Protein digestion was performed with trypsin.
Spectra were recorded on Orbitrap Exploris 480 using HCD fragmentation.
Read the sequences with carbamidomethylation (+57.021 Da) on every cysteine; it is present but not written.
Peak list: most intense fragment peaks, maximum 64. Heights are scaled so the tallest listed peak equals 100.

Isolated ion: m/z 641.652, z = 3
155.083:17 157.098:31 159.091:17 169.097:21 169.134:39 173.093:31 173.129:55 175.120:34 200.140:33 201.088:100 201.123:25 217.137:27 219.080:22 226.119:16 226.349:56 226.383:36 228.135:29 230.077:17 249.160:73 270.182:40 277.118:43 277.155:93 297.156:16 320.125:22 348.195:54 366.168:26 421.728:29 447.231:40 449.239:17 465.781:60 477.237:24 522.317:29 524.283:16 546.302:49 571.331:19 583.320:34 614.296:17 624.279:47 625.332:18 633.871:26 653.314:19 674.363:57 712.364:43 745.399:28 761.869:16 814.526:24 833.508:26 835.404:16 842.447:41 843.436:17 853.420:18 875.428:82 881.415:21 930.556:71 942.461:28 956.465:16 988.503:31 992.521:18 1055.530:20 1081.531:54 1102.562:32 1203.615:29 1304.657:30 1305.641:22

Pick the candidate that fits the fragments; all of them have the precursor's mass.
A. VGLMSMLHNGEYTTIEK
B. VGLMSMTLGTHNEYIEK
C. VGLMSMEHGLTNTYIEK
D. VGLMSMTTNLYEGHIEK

D; VGLMSMTTNLYEGHIEK. Matches (b and y ions) = 4 for A, 5 for B, 4 for C and 10 for D.

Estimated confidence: 99%
Matched peaks: 583.320 = y5 | 712.364 = y6 | 875.428 = y7 | 988.503 = y8 | 1102.562 = y9 | 1203.615 = y10 | 1304.657 = y11 | 761.869 = y13²⁺ | 157.098 = b2 | 270.182 = b3